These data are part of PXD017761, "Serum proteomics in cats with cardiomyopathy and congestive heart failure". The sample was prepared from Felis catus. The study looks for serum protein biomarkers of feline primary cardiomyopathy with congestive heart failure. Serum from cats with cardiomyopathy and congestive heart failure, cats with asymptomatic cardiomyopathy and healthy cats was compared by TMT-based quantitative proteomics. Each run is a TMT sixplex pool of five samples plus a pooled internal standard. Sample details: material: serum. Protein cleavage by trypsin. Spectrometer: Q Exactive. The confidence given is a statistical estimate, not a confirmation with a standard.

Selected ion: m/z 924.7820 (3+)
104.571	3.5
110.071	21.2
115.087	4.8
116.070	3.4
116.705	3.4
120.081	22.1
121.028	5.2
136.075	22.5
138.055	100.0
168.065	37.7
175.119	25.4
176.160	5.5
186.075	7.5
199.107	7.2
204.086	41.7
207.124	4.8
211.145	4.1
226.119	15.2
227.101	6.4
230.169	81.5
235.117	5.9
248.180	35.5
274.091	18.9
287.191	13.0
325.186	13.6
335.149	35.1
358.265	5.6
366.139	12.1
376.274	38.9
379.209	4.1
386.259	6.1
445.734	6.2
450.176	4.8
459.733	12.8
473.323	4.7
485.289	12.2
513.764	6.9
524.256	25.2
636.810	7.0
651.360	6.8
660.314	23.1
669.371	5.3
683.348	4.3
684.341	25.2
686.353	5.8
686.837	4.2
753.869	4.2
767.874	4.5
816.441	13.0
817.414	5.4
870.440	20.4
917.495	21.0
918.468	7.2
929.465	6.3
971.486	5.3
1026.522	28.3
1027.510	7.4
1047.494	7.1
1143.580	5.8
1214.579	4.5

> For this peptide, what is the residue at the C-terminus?
R, arginine.

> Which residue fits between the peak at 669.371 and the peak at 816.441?
The gap is 147.070, which matches phenylalanine (F), residue mass 147.068.

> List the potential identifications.
(tmt)-GPTPSFTPETGQENETPLPIDC(cam)R
ID confidence: high

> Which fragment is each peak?
cleaved tag 230.169, y2 335.149, y1 175.119, y5 660.314, immonium F 120.081, b7 917.495, y7 870.440, b6 816.441, b1 287.191, b3 485.289, b5-H2O 651.360, b9 1143.580, b5 669.371, y8 971.486, y3 450.176, y10 1214.579

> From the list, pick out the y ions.
y1, y2, y3, y5, y7, y8 and y10.

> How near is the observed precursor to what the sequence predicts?
The error is -1.2 ppm relative to the theoretical m/z of 924.7831.

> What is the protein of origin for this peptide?
Complement component C9 (C9, A0ABI8A5A3), residues 22 to 44.

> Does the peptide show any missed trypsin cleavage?
The peptide contains none.